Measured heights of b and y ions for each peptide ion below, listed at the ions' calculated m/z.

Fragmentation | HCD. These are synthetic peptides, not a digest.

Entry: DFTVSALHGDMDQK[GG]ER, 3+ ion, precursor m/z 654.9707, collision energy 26
175.119 <2> y1
263.103 <17> b2
304.162 <1> y2
364.150 <11> b3
546.299 <2> y3
615.270 <11> y9(2+)
671.812 <7> y10(2+)
674.358 <4> y4
707.331 <9> y11(2+)
750.847 <68> y12(2+)
789.385 <3> y5
800.381 <48> y13(2+)
850.905 <100> y14(2+)
920.425 <3> y6
1035.452 <2> y7
1092.474 <7> y8
1229.533 <3> y9

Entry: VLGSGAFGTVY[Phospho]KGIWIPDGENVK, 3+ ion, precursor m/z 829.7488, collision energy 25
147.113 <5> y1
213.160 <15> b2
270.181 <5> b3
357.213 <3> b4
379.688 <9> y7(2+)
436.230 <3> y8(2+)
485.272 <6> b6
546.288 <5> y5
614.322 <4> y11(2+)
632.340 <4> b7
659.316 <7> b13(2+)
715.858 <7> b14(2+)
758.368 <100> y7
799.884 <10> y13(2+)
808.897 <23> b15(2+)
865.439 <23> b16(2+)
871.452 <17> y8
899.942 <4> y15(2+)
928.453 <24> y16(2+)
971.479 <4> b18(2+)
1001.987 <22> y17(2+)
1037.506 <5> y18(2+)
1057.531 <24> y9
1066.017 <14> y19(2+)
1109.533 <9> y20(2+)
1138.043 <49> y21(2+)
1194.585 <4> y22(2+)

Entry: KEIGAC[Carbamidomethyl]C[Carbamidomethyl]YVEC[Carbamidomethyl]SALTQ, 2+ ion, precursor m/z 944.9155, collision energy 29
147.076 <53> y1
248.124 <100> y2
258.145 <2> b2
361.208 <11> y3
371.229 <11> b3
491.710 <3> b8(2+)
499.287 <14> b5
519.277 <2> y5
541.244 <6> b9(2+)
605.765 <12> b10(2+)
659.318 <10> b6
679.308 <2> y6
685.781 <6> b11(2+)
729.297 <5> b12(2+)
764.815 <5> b13(2+)
808.351 <2> y7
819.349 <8> b7
821.357 <2> b14(2+)
871.881 <11> b15(2+)
982.412 <19> b8
1081.480 <30> b9
1210.523 <19> b10
1370.554 <4> b11
1457.586 <2> b12
1528.623 <6> b13

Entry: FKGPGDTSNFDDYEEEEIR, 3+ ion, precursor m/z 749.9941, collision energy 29
175.119 <23> y1
276.171 <16> b2
288.203 <34> y2
333.192 <5> b3
417.246 <20> y3
452.712 <7> b9(2+)
484.222 <7> y7(2+)
526.246 <6> b10(2+)
546.288 <40> y4
583.759 <11> b11(2+)
602.293 <10> b6
641.273 <21> b12(2+)
672.783 <2> y10(2+)
675.331 <97> y5
703.341 <7> b7
790.373 <7> b8
804.373 <100> y6
904.416 <32> b9
967.437 <48> y7
986.906 <2> y17(2+)
1051.484 <7> b10
1082.464 <50> y8
1166.511 <7> b11
1197.491 <46> y9
1281.538 <21> b12
1344.559 <9> y10

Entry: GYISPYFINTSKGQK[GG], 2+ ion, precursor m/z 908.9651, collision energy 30
221.092 <42> b2
261.156 <36> y1
334.176 <46> b3
421.208 <42> b4
446.236 <27> y3
574.331 <24> y4
650.338 <6> y10(2+)
661.363 <33> y5
698.865 <85> y11(2+)
742.381 <42> y12(2+)
762.410 <38> y6
828.393 <10> b7
876.453 <100> y7
941.477 <7> b8
989.537 <59> y8
1136.606 <62> y9
1299.669 <19> y10
1396.722 <91> y11
1483.754 <35> y12
1556.774 <9> b14

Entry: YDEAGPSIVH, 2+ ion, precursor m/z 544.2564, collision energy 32
156.077 <57> y1
255.145 <51> y2
276.661 <9> y5(2+)
279.098 <100> b2
305.171 <7> y6(2+)
368.229 <9> y3
408.140 <34> b3
455.261 <9> y4
479.177 <6> b4
552.314 <31> y5
609.336 <70> y6
680.373 <42> y7
809.415 <29> y8
924.442 <27> y9

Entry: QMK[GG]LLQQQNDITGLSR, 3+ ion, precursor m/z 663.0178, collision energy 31
175.119 <8> y1
260.106 <6> b2
262.151 <15> y2
267.156 <2> y5(2+)
364.710 <2> b5(2+)
375.235 <6> y3
428.739 <5> b6(2+)
432.257 <43> y4
492.768 <2> b7(2+)
502.244 <10> b3
533.304 <100> y5
566.291 <2> y10(2+)
615.328 <5> b4
646.388 <50> y6
728.412 <8> b5
743.405 <3> y13(2+)
761.415 <45> y7
856.471 <9> b6
864.474 <5> y14(2+)
875.458 <75> y8
984.530 <3> b7
1003.517 <31> y9
1131.575 <12> y10
1259.634 <2> y11
1372.718 <2> y12

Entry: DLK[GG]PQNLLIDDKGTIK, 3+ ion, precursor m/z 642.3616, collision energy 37
147.113 <51> y1
229.118 <16> b2
260.197 <23> y2
361.245 <10> y3
418.266 <43> y4
471.256 <100> b3
546.361 <58> y5
661.388 <46> y6
696.367 <11> b5
727.914 <26> y13(2+)
776.415 <87> y7
810.410 <21> b6
889.499 <97> y8
923.495 <22> b7
1002.583 <64> y9
1115.667 <19> y10
1229.710 <27> y11

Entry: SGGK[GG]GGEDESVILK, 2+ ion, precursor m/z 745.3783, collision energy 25
147.113 <16> y1
260.197 <23> y2
373.281 <14> y3
444.220 <39> b4
501.242 <11> b5
558.263 <4> b6
559.381 <7> y5
615.784 <4> b12(2+)
644.841 <27> y11(2+)
673.352 <41> y12(2+)
687.306 <7> b7
701.862 <9> y13(2+)
802.333 <5> b8
803.451 <10> y7
931.375 <4> b9
932.494 <8> y8
989.515 <23> y9
1018.407 <4> b10
1046.536 <100> y10
1117.476 <18> b11
1230.560 <20> b12
1343.644 <10> b13

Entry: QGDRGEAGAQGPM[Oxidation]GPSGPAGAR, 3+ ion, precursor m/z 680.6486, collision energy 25
175.119 <5> y1
186.087 <1> b2
236.137 <1> y5(2+)
246.156 <1> y2
303.178 <10> y3
356.690 <16> y8(2+)
385.201 <7> y9(2+)
386.173 <3> b8(2+)
421.691 <4> b9(2+)
458.719 <4> y10(2+)
471.267 <11> y5
485.720 <17> b10(2+)
507.245 <93> y11(2+)
514.237 <24> b5
528.289 <13> y6
535.756 <100> y12(2+)
562.758 <7> b12(2+)
599.785 <22> y13(2+)
615.321 <5> y7
635.304 <4> y14(2+)
636.275 <24> b13(2+)
643.279 <5> b6
663.815 <3> y15(2+)
664.786 <21> b14(2+)
699.333 <4> y16(2+)
712.374 <51> y8
714.317 <9> b7
756.828 <4> b16(2+)
769.395 <52> y9
771.338 <4> b8
785.339 <3> b17(2+)
842.375 <31> b9
869.384 <3> b19(2+)
897.895 <1> b20(2+)
916.431 <8> y10
927.929 <1> y20(2+)
933.413 <2> b21(2+)
956.440 <1> y21(2+)
970.434 <54> b10
1013.483 <19> y11
1027.455 <39> b11
1070.505 <22> y12
1198.563 <2> y13
1271.543 <3> b13
1328.565 <5> b14

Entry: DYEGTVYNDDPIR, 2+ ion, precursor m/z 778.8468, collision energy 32
175.119 <12> y1
279.098 <38> b2
288.203 <1> y2
385.256 <90> y3
408.140 <10> b3
465.162 <5> b4
500.283 <22> y4
615.310 <10> y5
729.353 <29> y6
892.416 <100> y7
991.484 <41> y8
1092.532 <16> y9
1149.553 <53> y10
1278.596 <18> y11

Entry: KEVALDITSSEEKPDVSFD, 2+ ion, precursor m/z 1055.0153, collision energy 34
258.145 <68> b2
281.113 <24> y2
357.213 <83> b3
368.145 <9> y3
428.250 <62> b4
467.214 <8> y4
541.334 <83> b5
656.361 <99> b6
679.293 <100> y6
764.399 <3> b14(2+)
769.445 <51> b7
807.388 <39> y7
821.912 <14> b15(2+)
870.493 <22> b8
914.962 <4> b17(2+)
936.431 <12> y8
957.525 <11> b9
988.497 <4> b18(2+)
1044.557 <7> b10
1065.474 <5> y9
1152.505 <11> y10
1173.600 <13> b11
1239.538 <17> y11
1302.642 <18> b12
1340.585 <21> y12
1430.737 <7> b13
1453.669 <7> y13
1568.696 <3> y14

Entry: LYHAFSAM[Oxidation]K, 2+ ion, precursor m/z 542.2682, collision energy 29
147.113 <9> y1
277.155 <5> b2
294.148 <6> y2
365.185 <3> y3
404.195 <100> y7(2+)
414.214 <25> b3
452.217 <7> y4
485.251 <7> b4
485.726 <18> y8(2+)
599.286 <18> y5
632.319 <4> b5
670.323 <32> y6
719.351 <1> b6
790.388 <12> b7
807.382 <20> y7
937.424 <3> b8

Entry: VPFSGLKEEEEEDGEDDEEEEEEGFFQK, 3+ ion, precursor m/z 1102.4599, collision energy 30
147.113 <30> y1
197.128 <54> b2
275.171 <42> y2
344.197 <15> b3
422.240 <100> y3
431.229 <15> b4
488.250 <6> b5
569.308 <27> y4
601.334 <24> b6
623.304 <7> b11(2+)
626.330 <96> y5
687.825 <11> b12(2+)
729.429 <12> b7
745.338 <19> b13(2+)
755.372 <65> y6
773.849 <9> b14(2+)
838.370 <11> b15(2+)
858.472 <10> b8
880.344 <3> y14(2+)
884.415 <62> y7
895.884 <13> b16(2+)
953.397 <22> b17(2+)
987.515 <19> b9
1013.457 <66> y8
1017.919 <6> b18(2+)
1030.890 <2> y17(2+)
1082.440 <4> b19(2+)
1116.557 <20> b10
1142.500 <66> y9
1146.961 <5> b20(2+)
1245.600 <16> b11
1271.543 <46> y10
1374.642 <16> b12
1400.585 <20> y11
1438.075 <3> y24(2+)
1481.591 <4> y25(2+)
1489.669 <13> b13
1515.612 <20> y12
1555.126 <5> y26(2+)
1630.639 <21> y13
1675.733 <6> b15
1759.682 <3> y14
1790.760 <3> b16
1816.703 <7> y15
1931.730 <3> y16